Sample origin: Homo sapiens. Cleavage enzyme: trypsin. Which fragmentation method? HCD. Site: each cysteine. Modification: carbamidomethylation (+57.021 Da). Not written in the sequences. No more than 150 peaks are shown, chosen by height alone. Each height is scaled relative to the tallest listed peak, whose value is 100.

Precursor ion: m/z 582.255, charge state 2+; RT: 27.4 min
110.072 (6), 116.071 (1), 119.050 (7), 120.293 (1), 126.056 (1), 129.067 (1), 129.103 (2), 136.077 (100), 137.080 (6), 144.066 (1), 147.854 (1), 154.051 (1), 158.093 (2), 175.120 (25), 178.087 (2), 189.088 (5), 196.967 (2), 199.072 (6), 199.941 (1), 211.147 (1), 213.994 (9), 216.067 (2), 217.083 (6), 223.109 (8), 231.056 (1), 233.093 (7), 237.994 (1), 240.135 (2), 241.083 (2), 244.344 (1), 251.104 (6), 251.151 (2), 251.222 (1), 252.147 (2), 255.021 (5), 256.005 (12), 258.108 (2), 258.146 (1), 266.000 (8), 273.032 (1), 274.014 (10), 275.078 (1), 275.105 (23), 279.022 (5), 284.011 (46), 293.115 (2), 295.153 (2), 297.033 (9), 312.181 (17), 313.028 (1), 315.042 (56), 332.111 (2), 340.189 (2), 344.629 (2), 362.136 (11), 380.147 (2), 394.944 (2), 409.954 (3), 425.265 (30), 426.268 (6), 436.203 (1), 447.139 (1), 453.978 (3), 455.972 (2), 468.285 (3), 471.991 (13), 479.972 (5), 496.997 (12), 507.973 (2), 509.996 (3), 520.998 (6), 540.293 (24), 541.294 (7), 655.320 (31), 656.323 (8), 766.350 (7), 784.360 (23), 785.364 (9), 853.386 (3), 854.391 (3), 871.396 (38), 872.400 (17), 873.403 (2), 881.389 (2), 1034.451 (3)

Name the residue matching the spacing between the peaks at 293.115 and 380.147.
Observed 87.032, residue mass 87.032, matched to serine (S).

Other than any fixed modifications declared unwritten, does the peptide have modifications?
Yes, the peptide carries acetylation on the N-terminus.

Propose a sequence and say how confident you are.
[+42.0106]-SYSEDDIHR
Assignment confidence: 99%

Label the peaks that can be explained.
175.12 [y1+]; 312.18 [y2+]; 425.27 [y3+]; 540.29 [y4+]; 655.32 [y5+]; 784.36 [y6+]; 871.40 [y7+]; 436.20 [y7++]; 1034.45 [y8+]; 293.12 [b2+]; 380.15 [b3+]; 158.09 [y1-NH3+]; 295.15 [y2-NH3+]; 766.35 [y6-H2O+]; 853.39 [y7-H2O+]; 275.11 [b2-H2O+]; 362.14 [b3-H2O+]; 189.09 [internal SE-CO]; 199.07 [internal SE-H2O]; 217.08 [internal SE]; 223.11 [internal YS-CO]; 233.09 [internal YS-H2O]; 251.10 [internal YS]; 251.15 [internal IH]; 332.11 [internal SED]; 447.14 [internal SEDD]; 110.07 [immonium H]; 136.08 [immonium Y]; 137.08 [immonium Y 13C]; 426.27 [y3+ 13C]; 541.29 [y4+ 13C]; 656.32 [y5+ 13C]; 785.36 [y6+ 13C]; 854.39 [y7-H2O+ 13C]; 872.40 [y7+ 13C]; 873.40 [y7+ 13C2]

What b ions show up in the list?
b2 and b3.